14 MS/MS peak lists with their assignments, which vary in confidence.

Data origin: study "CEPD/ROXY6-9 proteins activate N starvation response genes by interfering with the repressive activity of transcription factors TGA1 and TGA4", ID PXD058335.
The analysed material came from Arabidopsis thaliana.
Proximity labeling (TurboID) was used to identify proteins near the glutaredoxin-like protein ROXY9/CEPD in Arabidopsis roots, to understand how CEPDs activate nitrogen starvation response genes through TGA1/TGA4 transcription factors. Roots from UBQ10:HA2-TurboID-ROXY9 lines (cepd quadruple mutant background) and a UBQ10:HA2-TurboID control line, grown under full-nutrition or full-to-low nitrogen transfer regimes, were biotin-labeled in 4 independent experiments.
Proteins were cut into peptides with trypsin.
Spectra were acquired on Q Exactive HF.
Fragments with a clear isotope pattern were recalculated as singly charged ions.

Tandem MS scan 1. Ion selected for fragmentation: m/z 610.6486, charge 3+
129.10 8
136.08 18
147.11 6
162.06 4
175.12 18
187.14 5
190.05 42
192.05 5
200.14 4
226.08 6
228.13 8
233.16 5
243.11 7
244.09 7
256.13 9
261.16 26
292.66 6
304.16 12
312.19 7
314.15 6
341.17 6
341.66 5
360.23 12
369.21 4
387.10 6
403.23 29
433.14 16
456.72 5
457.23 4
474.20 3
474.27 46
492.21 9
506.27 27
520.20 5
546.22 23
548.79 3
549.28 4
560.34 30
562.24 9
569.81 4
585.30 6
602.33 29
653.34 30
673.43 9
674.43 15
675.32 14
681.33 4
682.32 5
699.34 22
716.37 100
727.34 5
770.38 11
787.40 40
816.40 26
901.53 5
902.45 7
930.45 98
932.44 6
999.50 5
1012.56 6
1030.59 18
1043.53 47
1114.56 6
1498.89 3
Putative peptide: [Formyl]-NIIHFYNLANQAVER
Est. probability: 80%
Peaks accounted for:
ion	m/z
imm. Y	136.08
y1	175.12
a2	228.13
int NQ	243.11
b2	256.13
y5-H2O^2	292.66
y2	304.16
int ANQ	314.15
b3	369.21
y3	403.23
b7-H2O^2	456.72
y4	474.27
b4	506.27
int HFYN	562.24
y5-NH3	585.30
y5	602.33
b5	653.34
y6-NH3	699.34
y6	716.37
y7-NH3	770.38
y7	787.40
b6	816.40
a7	902.45
b7	930.45
b8	1043.53
b9	1114.56

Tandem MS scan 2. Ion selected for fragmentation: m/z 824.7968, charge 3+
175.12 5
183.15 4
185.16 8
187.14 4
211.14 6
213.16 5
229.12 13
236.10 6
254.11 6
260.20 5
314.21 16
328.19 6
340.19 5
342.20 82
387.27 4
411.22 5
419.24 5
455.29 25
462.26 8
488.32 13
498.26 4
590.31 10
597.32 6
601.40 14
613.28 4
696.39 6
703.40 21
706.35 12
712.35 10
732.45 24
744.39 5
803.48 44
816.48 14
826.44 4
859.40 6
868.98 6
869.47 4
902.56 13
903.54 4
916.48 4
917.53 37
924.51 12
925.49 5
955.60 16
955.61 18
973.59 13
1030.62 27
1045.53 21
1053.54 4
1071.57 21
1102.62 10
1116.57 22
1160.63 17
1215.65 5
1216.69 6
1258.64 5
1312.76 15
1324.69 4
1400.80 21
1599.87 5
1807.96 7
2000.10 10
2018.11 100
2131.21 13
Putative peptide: [Formyl]-TVLIPIAHGTEPLEAVAMITVLR
Est. probability: 70%
Other contenders: T[Formyl]VLIPIAHGTEPLEAVAMITVLR, probability 15%
Peaks accounted for, taking the likeliest candidate:
ion	m/z
y1	175.12
int IP-CO	183.15
int VL-CO	185.16
int IP	211.14
int VL	213.16
b2	229.12
a3	314.21
int EPL	340.19
b3	342.20
y3	387.27
int PLEA	411.22
int PIAH	419.24
b4	455.29
y4	488.32
y5	601.40
y6	732.45
y7	803.48
y16^2	868.98
y8	902.56
y9	973.59
y10	1102.62
b11	1160.63
y12	1312.76
y15	1599.87
y17	1807.96
y19-H2O	2000.10
y19	2018.11
y20	2131.21

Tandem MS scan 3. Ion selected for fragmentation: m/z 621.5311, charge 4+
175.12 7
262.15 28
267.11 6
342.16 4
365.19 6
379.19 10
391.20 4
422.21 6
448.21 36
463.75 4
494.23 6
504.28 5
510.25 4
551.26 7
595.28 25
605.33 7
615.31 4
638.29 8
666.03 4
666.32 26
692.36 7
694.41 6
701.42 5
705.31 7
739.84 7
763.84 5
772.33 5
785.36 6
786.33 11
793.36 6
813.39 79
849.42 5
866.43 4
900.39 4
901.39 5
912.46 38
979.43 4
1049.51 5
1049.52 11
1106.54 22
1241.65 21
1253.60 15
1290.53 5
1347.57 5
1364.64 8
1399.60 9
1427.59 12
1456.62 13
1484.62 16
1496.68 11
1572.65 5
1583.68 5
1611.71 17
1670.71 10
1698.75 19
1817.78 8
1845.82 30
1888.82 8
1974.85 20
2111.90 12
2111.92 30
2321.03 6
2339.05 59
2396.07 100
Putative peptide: SGGGIHEFS[Formyl]DSQFGHVFAFGESR
Est. probability: 65%
Other contenders: SGGGIHEFSDS[Formyl]QFGHVFAFGESR, probability 25%
Peaks accounted for, taking the likeliest candidate:
ion	m/z
y1	175.12
y2	262.15
int HE	267.11
int FGH	342.16
int GGIH	365.19
y3	391.20
y4	448.21
y5	595.28
b7	638.29
y6	666.32
b8	785.36
b15^2	786.33
y7	813.39
b9	900.39
y8	912.46
y9	1049.52
y10	1106.54
y11	1253.60
y12-NH3	1364.64
b16	1670.71
y15	1698.75
b17	1817.78
y16	1845.82
b18	1888.82
y17	1974.85
y18	2111.92
y21-H2O	2321.03
y21	2339.05
y22	2396.07

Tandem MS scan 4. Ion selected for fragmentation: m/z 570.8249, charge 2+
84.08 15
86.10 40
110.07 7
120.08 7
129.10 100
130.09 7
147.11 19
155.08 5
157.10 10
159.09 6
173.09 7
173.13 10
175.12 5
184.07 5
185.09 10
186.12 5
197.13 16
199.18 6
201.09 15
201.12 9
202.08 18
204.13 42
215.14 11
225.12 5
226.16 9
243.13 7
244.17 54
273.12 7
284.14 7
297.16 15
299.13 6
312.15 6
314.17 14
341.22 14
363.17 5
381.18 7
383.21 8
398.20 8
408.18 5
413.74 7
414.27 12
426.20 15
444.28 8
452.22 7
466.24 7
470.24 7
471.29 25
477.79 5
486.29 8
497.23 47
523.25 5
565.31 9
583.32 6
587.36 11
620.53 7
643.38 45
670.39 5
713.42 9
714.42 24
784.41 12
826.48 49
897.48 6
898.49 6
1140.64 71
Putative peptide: GT[Formyl]KPWVSLPK
Est. probability: 45%
Other contenders: [Formyl]-GTKPWVSLPK, probability 40%
Peaks accounted for, taking the likeliest candidate:
ion	m/z
imm. K-NH3	84.08
imm. L/I	86.10
y1-H2O	129.10
y1-NH3	130.09
y1	147.11
imm. W	159.09
y2-H2O	226.16
y2	244.17
b3-H2O	297.16
int PWV	383.21
y7^2	413.74
y4	444.28
int PWVS	470.24
y8^2	477.79
int PWVSL	583.32
y7	826.48
b8	897.48
b8+i	898.49
prec	1140.64

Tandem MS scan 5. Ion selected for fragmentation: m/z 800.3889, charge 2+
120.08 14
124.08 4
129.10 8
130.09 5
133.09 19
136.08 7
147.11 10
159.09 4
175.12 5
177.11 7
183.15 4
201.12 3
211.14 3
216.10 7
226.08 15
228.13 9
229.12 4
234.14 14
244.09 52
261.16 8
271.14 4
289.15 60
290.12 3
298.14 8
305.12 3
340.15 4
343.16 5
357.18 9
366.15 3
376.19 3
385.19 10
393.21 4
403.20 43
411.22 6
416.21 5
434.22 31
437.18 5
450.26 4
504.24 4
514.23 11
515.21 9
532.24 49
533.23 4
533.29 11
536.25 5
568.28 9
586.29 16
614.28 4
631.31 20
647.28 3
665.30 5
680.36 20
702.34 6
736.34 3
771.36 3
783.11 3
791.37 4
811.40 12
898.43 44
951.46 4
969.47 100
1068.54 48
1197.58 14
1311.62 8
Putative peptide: [Formyl]-FLNEVASMFVEASK
Est. probability: 60%
Peaks accounted for:
ion	m/z
imm. F	120.08
y1-H2O	129.10
y1-NH3	130.09
y1	147.11
int EV-CO	201.12
int NE-CO	216.10
int NE-H2O	226.08
int LN	228.13
int EV	229.12
y2	234.14
int NE	244.09
a2	261.16
b2-H2O	271.14
b2	289.15
int ASM	290.12
int NEV	343.16
int LNE	357.18
int SMF	366.15
int FVE	376.19
b3-H2O	385.19
b3	403.20
y4-H2O	416.21
y4	434.22
int ASMF	437.18
a4	504.24
b4-H2O	514.23
b4-NH3	515.21
b4	532.24
y5	533.29
b5-NH3	614.28
b5	631.31
y6	680.36
b6	702.34
b7-H2O	771.36
y7	811.40
y8	898.43
y9-H2O	951.46
y9	969.47
y10	1068.54
y11	1197.58
y12	1311.62

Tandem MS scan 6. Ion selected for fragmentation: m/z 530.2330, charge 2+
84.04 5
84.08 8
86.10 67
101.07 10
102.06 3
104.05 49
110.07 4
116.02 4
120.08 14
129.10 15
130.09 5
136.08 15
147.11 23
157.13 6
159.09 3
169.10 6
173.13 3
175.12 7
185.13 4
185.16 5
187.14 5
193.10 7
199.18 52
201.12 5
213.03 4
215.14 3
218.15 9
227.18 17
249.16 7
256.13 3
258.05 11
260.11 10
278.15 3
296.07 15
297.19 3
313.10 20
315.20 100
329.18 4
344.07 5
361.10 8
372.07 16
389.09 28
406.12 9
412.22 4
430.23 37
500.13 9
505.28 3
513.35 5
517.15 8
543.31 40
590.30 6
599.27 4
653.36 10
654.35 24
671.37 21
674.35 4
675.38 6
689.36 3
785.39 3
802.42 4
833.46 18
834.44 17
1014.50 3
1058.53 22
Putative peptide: C[Carbamidomethyl]N[Ammonia-loss]MQIDPAK
Est. probability: 75%
Peaks accounted for:
ion	m/z
imm. Q-NH3	84.04
imm. K-NH3	84.08
imm. L/I	86.10
imm. Q	101.07
imm. M	104.05
y1-H2O	129.10
y1-NH3	130.09
y1	147.11
int PA	169.10
y2-NH3	201.12
y2	218.15
b2	258.05
int MQ	260.11
y3-H2O	297.19
y3	315.20
a3	361.10
b3-NH3	372.07
b3	389.09
y4-H2O	412.22
y4	430.23
b4-NH3	500.13
b4	517.15
y5	543.31
y6-H2O	653.36
y6-NH3	654.35
y6	671.37
y7-NH3	785.39
y7	802.42

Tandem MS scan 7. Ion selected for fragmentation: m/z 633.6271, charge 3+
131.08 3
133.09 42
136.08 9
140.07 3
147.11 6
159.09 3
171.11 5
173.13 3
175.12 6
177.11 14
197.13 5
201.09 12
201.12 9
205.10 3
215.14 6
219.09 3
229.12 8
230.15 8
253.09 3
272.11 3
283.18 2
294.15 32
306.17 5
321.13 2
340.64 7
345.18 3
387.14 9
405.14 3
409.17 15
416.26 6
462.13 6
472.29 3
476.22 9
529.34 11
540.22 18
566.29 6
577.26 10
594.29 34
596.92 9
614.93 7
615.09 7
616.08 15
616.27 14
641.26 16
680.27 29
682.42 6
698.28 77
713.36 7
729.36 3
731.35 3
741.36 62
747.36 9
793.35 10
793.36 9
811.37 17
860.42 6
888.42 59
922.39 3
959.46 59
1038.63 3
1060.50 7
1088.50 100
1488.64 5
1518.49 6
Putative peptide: [Formyl]-SLLDHFFAELGTMDM[Oxidation]K
Est. probability: 85%
Precursor mass error: +0.2 ppm
Cleavages seen: 12 of 15
Order taken from the database: S1-L2, L3-H5
Peaks accounted for:
ion	m/z
y1	147.11
int LG	171.11
int AE	201.09
a2	201.12
b2	229.12
y2-CH4SO	230.15
int DH	253.09
y2	294.15
y5^2	321.13
y6-H2O^2	340.64
y3-CH4SO	345.18
int GTMD	405.14
y3	409.17
y4-CH4SO	476.22
y4	540.22
a5	566.29
y5-CH4SO	577.26
b5	594.29
y5	641.26
y6-H2O	680.27
y6	698.28
a6	713.36
b6	741.36
y7-H2O	793.36
y7	811.37
b7	888.42
b8	959.46
a9	1060.50
b9	1088.50

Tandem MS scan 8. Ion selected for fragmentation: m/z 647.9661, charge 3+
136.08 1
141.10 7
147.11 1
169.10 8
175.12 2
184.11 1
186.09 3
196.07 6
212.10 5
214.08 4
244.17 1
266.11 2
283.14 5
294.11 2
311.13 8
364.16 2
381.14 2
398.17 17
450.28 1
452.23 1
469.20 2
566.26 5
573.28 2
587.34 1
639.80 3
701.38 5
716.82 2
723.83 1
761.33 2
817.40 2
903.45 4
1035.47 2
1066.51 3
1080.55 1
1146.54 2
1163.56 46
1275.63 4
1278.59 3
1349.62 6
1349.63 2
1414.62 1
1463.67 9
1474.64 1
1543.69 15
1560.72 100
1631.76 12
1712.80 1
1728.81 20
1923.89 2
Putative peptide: [Formyl]-NAPAPNADPYSDNHFRK
Est. probability: 85%
Precursor mass error: -0.0 ppm
Cleavages seen: 13 of 16
Order taken from the database: N1-A2, S11-D12, F15-R16
Peaks accounted for:
ion	m/z
imm. Y	136.08
int AP-CO	141.10
y1	147.11
int AP	169.10
int PN-CO	184.11
a2	186.09
b2-H2O	196.07
int PN	212.10
b2	214.08
a3	283.14
b3-NH3	294.11
b3	311.13
b4-H2O	364.16
int PNAD	398.17
y3	450.28
y7^2	452.23
int PAPNAD	566.26
y9-H2O^2	573.28
y4	587.34
y10^2	639.80
y5	701.38
y12-NH3^2	723.83
y7	903.45
y8	1066.51
y9	1163.56
y10	1278.59
y11	1349.62
y12	1463.67
y13-NH3	1543.69
y13	1560.72
y14	1631.76
y15	1728.81

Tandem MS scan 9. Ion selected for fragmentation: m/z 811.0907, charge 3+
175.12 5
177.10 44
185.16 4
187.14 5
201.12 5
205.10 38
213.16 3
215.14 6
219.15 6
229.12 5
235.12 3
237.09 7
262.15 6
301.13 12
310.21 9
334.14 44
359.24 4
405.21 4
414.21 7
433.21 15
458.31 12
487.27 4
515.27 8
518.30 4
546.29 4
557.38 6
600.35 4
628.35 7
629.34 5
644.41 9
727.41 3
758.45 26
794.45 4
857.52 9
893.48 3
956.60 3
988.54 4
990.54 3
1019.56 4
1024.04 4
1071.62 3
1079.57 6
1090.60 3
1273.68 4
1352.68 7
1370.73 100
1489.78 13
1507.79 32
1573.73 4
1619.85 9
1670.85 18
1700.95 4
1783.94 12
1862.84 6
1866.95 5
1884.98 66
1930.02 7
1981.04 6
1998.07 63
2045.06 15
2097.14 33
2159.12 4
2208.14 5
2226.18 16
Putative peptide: GFEVLTIYHPSDDVVNSVVIAR picked at isotope +1
Est. probability: 99%
Cleavages seen: 17 of 21
Order taken from the database: G1-F2, S11-D12, D13-V14, I20-A21
Peaks accounted for:
ion	m/z
y1	175.12
a2	177.10
int VL-CO	185.16
int LT-CO	187.14
int EV-CO	201.12
b2	205.10
int VL	213.16
int LT	215.14
int EV	229.12
int HP	235.12
int YH	301.13
b3	334.14
y3	359.24
a4	405.21
int IYH	414.21
b4	433.21
y4	458.31
a5	518.30
b5	546.29
y5	557.38
b6-H2O	629.34
y6	644.41
y7	758.45
y8	857.52
y18-H2O^2	990.54
y10	1071.62
y12	1273.68
y13	1370.73
y14-H2O	1489.78
y14	1507.79
y15	1670.85
y16	1783.94
y17	1884.98
y18-NH3	1981.04
y18	1998.07
y19	2097.14
y20	2226.18

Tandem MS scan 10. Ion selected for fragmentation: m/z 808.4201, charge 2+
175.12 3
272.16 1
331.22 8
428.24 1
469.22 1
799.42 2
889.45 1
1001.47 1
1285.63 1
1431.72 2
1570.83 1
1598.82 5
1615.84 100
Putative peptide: LASINVENVETN[Deamidated]RR
Est. probability: 60%
Other contenders: LASINVEN[Deamidated]VETNRR, probability 30%
Peaks accounted for, taking the likeliest candidate:
ion	m/z
y1	175.12
b3	272.16
y2	331.22
y3-H2O	428.24
prec-H2O^2	799.42
y7	889.45
y8-NH3	1001.47
b12	1285.63
y12	1431.72
prec	1615.84

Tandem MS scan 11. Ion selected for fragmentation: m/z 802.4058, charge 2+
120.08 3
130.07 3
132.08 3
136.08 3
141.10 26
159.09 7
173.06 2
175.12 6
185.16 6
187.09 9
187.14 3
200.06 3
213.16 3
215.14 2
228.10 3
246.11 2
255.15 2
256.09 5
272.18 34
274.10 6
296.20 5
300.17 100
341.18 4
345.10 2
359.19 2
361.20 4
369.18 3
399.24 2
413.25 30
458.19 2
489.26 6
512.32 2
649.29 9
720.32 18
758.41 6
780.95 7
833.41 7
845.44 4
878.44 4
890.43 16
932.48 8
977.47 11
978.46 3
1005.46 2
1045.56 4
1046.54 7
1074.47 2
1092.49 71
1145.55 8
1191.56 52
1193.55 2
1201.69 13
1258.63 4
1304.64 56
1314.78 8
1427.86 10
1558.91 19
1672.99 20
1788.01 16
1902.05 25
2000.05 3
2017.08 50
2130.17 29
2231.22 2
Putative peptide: LWLVS[Formyl]SGLAC[Carbamidomethyl]GAWR
Est. probability: 75%
Other contenders: LWLVSS[Formyl]GLAC[Carbamidomethyl]GAWR, probability 15%
Peaks accounted for, taking the likeliest candidate:
ion	m/z
imm. W	159.09
y1	175.12
int LV-CO	185.16
int LV	213.16
a2	272.18
b2	300.17
y2	361.20
int WLV	399.24
b3	413.25
y4	489.26
b4	512.32
y5	649.29
y6	720.32
y7	833.41
y8	890.43
y9	977.47
y10	1092.49
y11	1191.56
y12	1304.64

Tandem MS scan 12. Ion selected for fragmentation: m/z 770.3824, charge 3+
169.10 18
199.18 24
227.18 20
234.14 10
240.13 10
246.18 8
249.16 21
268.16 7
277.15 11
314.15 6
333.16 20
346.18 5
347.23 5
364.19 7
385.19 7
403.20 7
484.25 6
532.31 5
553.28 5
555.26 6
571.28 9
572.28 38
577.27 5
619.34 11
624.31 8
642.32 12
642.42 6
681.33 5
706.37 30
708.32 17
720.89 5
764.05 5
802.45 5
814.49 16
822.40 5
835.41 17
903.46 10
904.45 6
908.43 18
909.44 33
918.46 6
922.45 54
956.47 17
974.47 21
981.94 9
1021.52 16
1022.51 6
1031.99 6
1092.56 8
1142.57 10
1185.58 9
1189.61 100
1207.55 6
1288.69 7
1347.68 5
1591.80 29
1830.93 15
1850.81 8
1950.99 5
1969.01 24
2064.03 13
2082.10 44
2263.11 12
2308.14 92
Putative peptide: LVNVC[Carbamidomethyl]PQN[Deamidated]VFDIEDM[Oxidation]GKGKK picked at isotope +1
Est. probability: 15%
Other contenders: LVN[Deamidated]VC[Carbamidomethyl]PQNVFDIEDM[Oxidation]GKGKK picked at isotope +1, probability 15%
Peaks accounted for, taking the likeliest candidate:
ion	m/z
y11^2	642.32
prec-H2O^3	764.05
y8	908.43
y8+i	909.44
y9	1021.52
prec	2308.14

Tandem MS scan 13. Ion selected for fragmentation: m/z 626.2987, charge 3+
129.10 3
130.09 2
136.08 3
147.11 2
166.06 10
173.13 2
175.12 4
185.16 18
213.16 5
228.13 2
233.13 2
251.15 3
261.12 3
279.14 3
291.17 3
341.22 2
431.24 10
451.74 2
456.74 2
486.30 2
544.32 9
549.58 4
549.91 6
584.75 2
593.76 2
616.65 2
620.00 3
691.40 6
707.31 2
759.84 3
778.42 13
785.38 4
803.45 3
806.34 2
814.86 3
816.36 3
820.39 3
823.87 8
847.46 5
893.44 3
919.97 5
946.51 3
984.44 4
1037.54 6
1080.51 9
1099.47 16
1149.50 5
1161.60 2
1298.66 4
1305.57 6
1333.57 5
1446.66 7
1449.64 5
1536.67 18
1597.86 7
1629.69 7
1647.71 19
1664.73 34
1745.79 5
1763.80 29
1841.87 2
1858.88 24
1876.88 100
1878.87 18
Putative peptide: IVQSGKDFADSFLGAQR plus a calcium ion in place of two protons (+37.947 Da), site not determined
Est. probability: 90%
Peaks accounted for:
ion	m/z
y1	175.12
a2	185.16
b2	213.16
int VQ	228.13
b3	341.22
y4	431.24
y5	544.32
b11-H2O^2	584.75
b11^2	593.76
y6	691.40
y14-H2O^2	759.84
y7	778.42
y15-H2O^2	823.87
y8	893.44
b9	984.44
b10	1099.47
b12	1333.57
b13	1446.66
y13	1449.64
y14	1536.67
y15-NH3	1647.71
y15	1664.73
y16-H2O	1745.79
y16	1763.80
prec	1876.88

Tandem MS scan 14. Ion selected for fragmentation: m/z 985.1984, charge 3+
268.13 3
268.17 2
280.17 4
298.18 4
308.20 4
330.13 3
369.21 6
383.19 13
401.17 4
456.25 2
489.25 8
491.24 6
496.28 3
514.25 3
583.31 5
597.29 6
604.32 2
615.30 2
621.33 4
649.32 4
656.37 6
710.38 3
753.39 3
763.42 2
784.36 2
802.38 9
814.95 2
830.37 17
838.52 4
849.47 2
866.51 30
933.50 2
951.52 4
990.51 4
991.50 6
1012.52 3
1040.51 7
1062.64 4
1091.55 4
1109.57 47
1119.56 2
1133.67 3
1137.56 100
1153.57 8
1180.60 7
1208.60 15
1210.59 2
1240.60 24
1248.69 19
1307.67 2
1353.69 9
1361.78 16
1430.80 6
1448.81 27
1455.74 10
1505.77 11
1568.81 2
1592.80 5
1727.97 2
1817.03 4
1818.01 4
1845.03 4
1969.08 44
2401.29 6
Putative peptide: KIGAATNPIPVADISPTVAPPIPS[Formyl]EPMNK
Est. probability: 35%
Peaks accounted for:
ion	m/z
int PVA	268.17
int ISP-H2O	280.17
int ISP	298.18
int PIP	308.20
int PTVA	369.21
int PVAD	383.19
y4	489.25
int PVADI	496.28
int PVADIS	583.31
int PPIPS[Formyl]E	649.32
b7	656.37
y14^2	753.39
b17-H2O^2	814.95
y7	830.37
a9	838.52
b9	866.51
y9	1040.51
b11	1062.64
y10-H2O	1119.56
b12	1133.67
y10	1137.56
y11	1208.60
b13	1248.69
y12	1307.67
b14	1361.78
b15-H2O	1430.80
b15	1448.81
y14	1505.77
y15	1592.80
b18-H2O	1727.97
b19	1817.03